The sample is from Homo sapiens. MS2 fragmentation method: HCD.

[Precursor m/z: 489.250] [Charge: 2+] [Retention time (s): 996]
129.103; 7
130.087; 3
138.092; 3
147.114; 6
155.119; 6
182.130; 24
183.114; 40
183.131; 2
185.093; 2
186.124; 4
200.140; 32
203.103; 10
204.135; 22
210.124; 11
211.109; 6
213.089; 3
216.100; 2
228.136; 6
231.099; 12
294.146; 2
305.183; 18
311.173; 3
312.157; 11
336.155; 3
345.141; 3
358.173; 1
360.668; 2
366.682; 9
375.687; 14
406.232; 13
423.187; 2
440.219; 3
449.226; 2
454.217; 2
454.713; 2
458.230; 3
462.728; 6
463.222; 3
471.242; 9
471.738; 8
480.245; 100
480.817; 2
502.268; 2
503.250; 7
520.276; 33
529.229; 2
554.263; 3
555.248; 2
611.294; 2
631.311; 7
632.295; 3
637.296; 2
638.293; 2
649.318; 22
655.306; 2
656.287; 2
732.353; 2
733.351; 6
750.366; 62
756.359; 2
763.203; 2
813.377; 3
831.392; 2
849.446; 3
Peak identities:
mz,ion
147.114,y1 +K
204.135,y2 +G
305.183,y3 +T
406.232,y4 +T
520.276,y5 +N
649.318,y6 +E
750.366,y7 +T
375.687,y7++
228.136,b2 +QV
458.230,b4 +TE
831.392,b8
129.103,y1-H2O
130.087,y1-NH3
186.124,y2-H2O
502.268,y5-H2O
503.250,y5-NH3
631.311,y6-H2O
632.295,y6-NH3
732.353,y7-H2O
366.682,y7-H2O++
210.124,b2-H2O
211.109,b2-NH3
311.173,b3-H2O
312.157,b3-NH3
440.219,b4-H2O
554.263,b5-H2O
555.248,b5-NH3
655.306,b6-H2O
656.287,b6-NH3
756.359,b7-H2O
813.377,b8-H2O
200.140,a2
480.245,prec-H2O++
185.093,int. TT-H2O
203.103,int. TT
213.089,int. TE-H2O
216.100,int. NT
231.099,int. TE
345.141,int. TEN
Assignment: QVTENTTGK, 99%
Chemical formula: C39H68N12O17; Calculated mass: 976.4825 Da; Intensity explained: 77%; From protein: Serpin B3 (SERPINB3, P29508); Species: Homo sapiens; Neutral mass: 976.485 Da